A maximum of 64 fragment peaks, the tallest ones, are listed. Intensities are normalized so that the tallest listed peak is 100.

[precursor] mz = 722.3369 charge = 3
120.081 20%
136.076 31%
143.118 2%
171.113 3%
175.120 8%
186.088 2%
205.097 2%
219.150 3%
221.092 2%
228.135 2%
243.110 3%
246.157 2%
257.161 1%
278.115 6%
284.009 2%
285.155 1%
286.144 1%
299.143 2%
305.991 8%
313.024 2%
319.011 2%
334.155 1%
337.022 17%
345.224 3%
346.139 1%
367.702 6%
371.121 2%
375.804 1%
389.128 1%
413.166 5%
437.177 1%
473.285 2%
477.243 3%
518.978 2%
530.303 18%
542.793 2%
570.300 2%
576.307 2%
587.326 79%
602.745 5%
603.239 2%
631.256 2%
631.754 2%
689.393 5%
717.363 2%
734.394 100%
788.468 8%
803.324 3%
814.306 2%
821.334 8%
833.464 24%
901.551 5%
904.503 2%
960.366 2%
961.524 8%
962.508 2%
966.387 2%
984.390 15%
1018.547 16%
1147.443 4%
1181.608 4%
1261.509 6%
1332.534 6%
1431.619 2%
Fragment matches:
175.12 y(1) +R
246.16 y(2) +A
345.22 y(3) +V
473.29 y(4) +Q
530.30 y(5) +G
587.33 y(6) +G
734.39 y(7) +F
367.70 y(7)²⁺
833.46 y(8) +V
904.50 y(9) +A
961.52 y(10) +G
1018.55 y(11) +G
1181.61 y(12) +Y
171.11 b(2) +VA
286.14 b(3) +D
821.33 b(8)
984.39 b(9) +Y
1261.51 b(12) +YGG
1332.53 b(13) +A
1431.62 b(14) +V
570.30 y(6)-NH3
717.36 y(7)-NH3
803.32 b(8)-H2O
966.39 b(9)-H2O
143.12 a(2)
186.09 int GQ
205.10 int FG
221.09 int YG
228.14 int QV
243.11 int GGQ
278.12 int YGG
285.16 int GQV
389.13 int DSEG
120.08 Imm-F
136.08 Imm-Y
Top candidate: VADSEGDFYYGGAVFGGQVAR
Assignment confidence: 99%
Mods: none
Molecular formula: C97H137N25O32
Monoisotopic mass: 2163.9861 Da
Intensity explained: 81%
Backbone bonds with an ion: 15 of 20
Taxon: Homo sapiens
Measured neutral mass: 2163.989 Da
Order taken from the database: V1-A2, S4-F8

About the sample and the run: Organism: Homo sapiens. Peptides were fragmented with HCD.